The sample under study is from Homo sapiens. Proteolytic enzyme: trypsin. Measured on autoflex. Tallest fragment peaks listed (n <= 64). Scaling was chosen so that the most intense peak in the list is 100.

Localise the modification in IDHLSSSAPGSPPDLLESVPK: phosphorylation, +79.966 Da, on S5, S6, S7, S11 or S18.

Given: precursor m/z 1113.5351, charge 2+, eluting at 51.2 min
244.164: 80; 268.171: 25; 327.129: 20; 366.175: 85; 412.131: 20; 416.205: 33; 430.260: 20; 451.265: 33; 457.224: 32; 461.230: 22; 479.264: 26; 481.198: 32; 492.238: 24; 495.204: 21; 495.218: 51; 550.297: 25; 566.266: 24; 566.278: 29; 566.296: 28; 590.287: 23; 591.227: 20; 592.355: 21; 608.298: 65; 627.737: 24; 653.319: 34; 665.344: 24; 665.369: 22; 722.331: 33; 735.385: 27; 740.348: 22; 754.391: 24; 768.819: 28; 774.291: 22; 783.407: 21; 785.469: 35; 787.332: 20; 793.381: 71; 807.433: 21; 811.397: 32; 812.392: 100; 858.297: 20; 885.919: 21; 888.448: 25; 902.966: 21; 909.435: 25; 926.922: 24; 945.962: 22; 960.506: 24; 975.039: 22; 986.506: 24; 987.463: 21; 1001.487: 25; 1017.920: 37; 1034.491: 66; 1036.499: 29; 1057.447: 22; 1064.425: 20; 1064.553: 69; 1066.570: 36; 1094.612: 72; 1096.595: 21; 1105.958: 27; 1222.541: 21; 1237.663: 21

The peptide is IDHLSSSAPGS(+79.97)PPDLLESVPK, with the modification on S11. When tested against b7 at 740.348 and b8 at 811.397, the placement at S11 holds and the placement at S7 does not. Fits S11, not S6: b6 at 653.319, b7 at 740.348 and b8 at 811.397. The observation of b5 at 566.296, b6 at 653.319 and b8 at 811.397 is consistent with S11 and inconsistent with S5.

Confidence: 0.98
Assigned peaks:
- y2, 244.164
- b3, 366.175
- y4, 430.260
- a4, 451.265
- b4, 479.264
- b12-H3PO4++, 566.278
- b5, 566.296
- b6, 653.319
- int PPDLLE, 665.344
- b7-H2O, 722.331
- b7, 740.348
- y7, 785.469
- b8-H2O, 793.381
- b8, 811.397
- b11-H3PO4, 1034.491
- p-H3PO4++, 1064.553
- y10, 1094.612